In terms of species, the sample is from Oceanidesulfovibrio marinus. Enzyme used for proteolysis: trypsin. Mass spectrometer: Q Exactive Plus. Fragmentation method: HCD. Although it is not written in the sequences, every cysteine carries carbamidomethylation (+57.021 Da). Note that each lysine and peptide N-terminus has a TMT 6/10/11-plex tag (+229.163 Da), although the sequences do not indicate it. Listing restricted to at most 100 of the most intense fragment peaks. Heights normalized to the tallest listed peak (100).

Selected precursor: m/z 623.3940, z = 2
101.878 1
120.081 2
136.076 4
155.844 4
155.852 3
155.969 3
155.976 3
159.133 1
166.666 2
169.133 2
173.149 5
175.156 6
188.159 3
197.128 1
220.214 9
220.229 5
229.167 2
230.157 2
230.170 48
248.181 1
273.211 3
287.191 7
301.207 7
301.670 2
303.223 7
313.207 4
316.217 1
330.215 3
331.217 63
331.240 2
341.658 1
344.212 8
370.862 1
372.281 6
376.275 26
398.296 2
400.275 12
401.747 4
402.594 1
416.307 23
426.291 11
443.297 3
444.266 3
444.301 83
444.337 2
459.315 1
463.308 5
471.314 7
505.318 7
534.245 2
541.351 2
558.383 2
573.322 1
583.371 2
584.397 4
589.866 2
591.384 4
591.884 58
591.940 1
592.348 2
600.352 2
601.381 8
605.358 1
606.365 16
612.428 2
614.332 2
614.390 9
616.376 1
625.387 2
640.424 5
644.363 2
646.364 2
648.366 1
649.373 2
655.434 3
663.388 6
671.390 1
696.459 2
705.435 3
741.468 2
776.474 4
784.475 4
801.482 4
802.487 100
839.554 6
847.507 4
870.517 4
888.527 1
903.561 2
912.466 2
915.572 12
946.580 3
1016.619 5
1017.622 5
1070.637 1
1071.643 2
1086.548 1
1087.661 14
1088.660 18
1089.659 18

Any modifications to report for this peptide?
No reportable modification.

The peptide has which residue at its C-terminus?
K (lysine).

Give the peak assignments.
169.133 -> internal-PV-CO; 197.128 -> internal-PV; 230.170 -> tag ion; 303.223 -> a1; 331.217 -> b1; 344.212 -> y4-H2O++; 376.275 -> y1; 401.747 -> y5++; 416.307 -> a2; 426.291 -> b2-H2O; 444.301 -> b2; 505.318 -> y2; 541.351 -> b3; 606.365 -> y3; 612.428 -> a4; 614.390 -> p-H2O++; 640.424 -> b4; 705.435 -> y4; 741.468 -> b5; 784.475 -> y5-H2O; 802.487 -> y5; 870.517 -> b6; 915.572 -> y6

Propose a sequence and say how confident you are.
TIPVTEK
Probability correct: 99%
Likely interfering peptide: AVALAESK [z=2] - 400.275 -> b2; 463.308 -> y2; 471.314 -> b3; 584.397 -> b4; 592.348 -> y3; 655.434 -> b5; 663.388 -> y4; 776.474 -> y5; 847.507 -> y6; 946.580 -> y7